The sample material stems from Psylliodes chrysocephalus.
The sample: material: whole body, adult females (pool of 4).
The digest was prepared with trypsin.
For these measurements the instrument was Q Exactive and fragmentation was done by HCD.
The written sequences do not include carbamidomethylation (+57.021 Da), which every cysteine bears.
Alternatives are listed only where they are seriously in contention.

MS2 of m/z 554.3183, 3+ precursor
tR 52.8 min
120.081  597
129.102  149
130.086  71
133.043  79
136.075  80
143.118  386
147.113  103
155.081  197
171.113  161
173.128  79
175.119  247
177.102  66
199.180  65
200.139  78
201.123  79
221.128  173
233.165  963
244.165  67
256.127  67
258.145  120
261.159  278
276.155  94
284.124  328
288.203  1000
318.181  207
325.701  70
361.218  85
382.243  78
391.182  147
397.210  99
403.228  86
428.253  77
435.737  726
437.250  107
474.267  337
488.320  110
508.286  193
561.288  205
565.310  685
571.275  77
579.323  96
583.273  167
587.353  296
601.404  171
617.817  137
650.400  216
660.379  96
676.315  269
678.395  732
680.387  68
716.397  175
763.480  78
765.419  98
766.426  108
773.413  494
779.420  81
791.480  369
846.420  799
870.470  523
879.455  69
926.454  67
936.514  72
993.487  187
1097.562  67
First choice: VSLHAGLIPGQ[Deamidated]IADLR, 99%
Elemental formula: C74H125N21O22
Precursor mass error: +1.4 ppm
Bond coverage: 12 of 15
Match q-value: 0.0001
Protein match: Apolipophorin (PSYICH_LOCUS3168, A0A9P0CET2)
Peak annotations: y1 175.119, y2 288.203, y3 403.228, y4 474.267, y5 587.353, y6 716.397, y7 773.413, y8 870.470, y8^2 435.737, b4 437.250, b5 508.286, b6 565.310, b7 678.395, b8 791.480, b7-H2O 660.379, a7 650.400, a8 763.480, internal GL-CO 143.118, internal PG 155.081, internal GL 171.113, internal SL-CO 173.128, internal SL 201.123, internal PGQ[Deamidated] 284.124, internal IPGQ[Deamidated] 397.210, internal PGQ[Deamidated]IAD 583.273